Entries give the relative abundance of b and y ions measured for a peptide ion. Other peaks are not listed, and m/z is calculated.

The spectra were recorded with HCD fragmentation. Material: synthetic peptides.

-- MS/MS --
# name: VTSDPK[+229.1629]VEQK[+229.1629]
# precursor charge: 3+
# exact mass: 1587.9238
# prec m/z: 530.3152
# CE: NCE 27
201.123 : 27 b2+
376.276 : 14 y1+
403.182 : 14 b4+
429.250 : 10 b6++
478.784 : 17 b7++
504.334 : 30 y2+
543.306 : 11 b8++
545.355 : 9 y5++
593.882 : 100 y6++
633.377 : 29 y3+
651.395 : 18 y7++
694.911 : 87 y8++
732.445 : 7 y4+
745.435 : 23 y9++

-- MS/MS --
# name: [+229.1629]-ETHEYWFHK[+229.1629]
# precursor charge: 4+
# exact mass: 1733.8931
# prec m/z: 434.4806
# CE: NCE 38
257.171 : 45 y2++
299.163 : 31 b3++
330.705 : 12 y3++
359.213 : 33 b1+
363.685 : 67 b4++
376.276 : 100 y1+
423.745 : 4 y4++
425.887 : 2 y7+++
445.216 : 26 b5++
459.570 : 1 y8+++
460.260 : 36 b2+
505.276 : 4 y5++
513.335 : 43 y2+
538.256 : 3 b6++
569.798 : 2 y6++
597.319 : 12 b3+
611.790 : 3 b7++
660.403 : 12 y3+
726.362 : 11 b4+
846.482 : 2 y4+
889.425 : 5 b5+

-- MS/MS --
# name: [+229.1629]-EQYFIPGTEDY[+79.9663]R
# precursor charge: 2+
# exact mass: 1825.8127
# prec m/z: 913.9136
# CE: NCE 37
175.119 : 16 y1+
359.213 : 31 b1+
418.149 : 100 y2+
487.271 : 34 b2+
533.176 : 10 y3+
650.335 : 44 b3+
763.266 : 3 y5+
797.403 : 71 b4+
820.287 : 6 y6+
910.487 : 39 b5+
917.340 : 50 y7+
1030.424 : 6 y8+
1064.561 : 2 b7+
1177.493 : 8 y9+
1340.556 : 5 y10+
1409.679 : 5 b10+